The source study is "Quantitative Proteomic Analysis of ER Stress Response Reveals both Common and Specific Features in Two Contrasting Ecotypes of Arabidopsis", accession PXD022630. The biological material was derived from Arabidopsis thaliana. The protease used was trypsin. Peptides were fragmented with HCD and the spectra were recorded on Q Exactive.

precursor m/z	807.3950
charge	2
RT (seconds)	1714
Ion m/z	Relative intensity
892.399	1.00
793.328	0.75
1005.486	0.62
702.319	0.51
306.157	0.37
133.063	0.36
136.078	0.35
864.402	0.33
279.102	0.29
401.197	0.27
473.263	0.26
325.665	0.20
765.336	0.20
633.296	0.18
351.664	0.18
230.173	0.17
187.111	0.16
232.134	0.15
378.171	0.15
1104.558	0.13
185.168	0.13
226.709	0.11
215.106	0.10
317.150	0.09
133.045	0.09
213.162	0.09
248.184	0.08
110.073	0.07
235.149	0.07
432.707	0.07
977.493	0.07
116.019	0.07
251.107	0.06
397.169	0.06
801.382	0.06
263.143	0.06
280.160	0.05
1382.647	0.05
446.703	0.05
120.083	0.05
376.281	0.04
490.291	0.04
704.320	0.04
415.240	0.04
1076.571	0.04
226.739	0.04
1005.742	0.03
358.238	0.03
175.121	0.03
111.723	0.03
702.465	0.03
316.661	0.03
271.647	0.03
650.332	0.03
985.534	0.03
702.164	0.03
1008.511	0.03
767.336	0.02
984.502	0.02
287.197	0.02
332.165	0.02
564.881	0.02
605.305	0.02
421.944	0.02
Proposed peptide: [TMT6plex]-GADC[Carbamidomethyl]C[Carbamidomethyl]VLVYDVN (99%)
Mods: a TMT 6/10/11-plex tag on the N-terminus, carbamidomethylation on C4 and carbamidomethylation on C5
Formula: C65[13C]4H109N16[15N]O23S2
Precursor error: +20.2 ppm
Cleavages seen: 10 of 11
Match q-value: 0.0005
Neutral mass: 1612.775 Da
Specificity: one end was not made by the enzyme
Assigned peaks:
133.045  immonium C(cam)
133.063  y1
136.078  immonium Y
185.168  internal-VL-28
213.162  internal-VL
215.106  y2-17
230.173  tag ion
232.134  y2
235.149  internal-VY-28
251.107  internal-YD-28
263.143  internal-VY
279.102  internal-YD
287.197  b1
358.238  b2
378.171  internal-VYD
473.263  b3
605.305  a4
633.296  b4
765.336  a5
793.328  b5
864.402  a6
892.399  b6
977.493  a7
1005.486  b7
1076.571  a8
1104.558  b8
1382.647  b10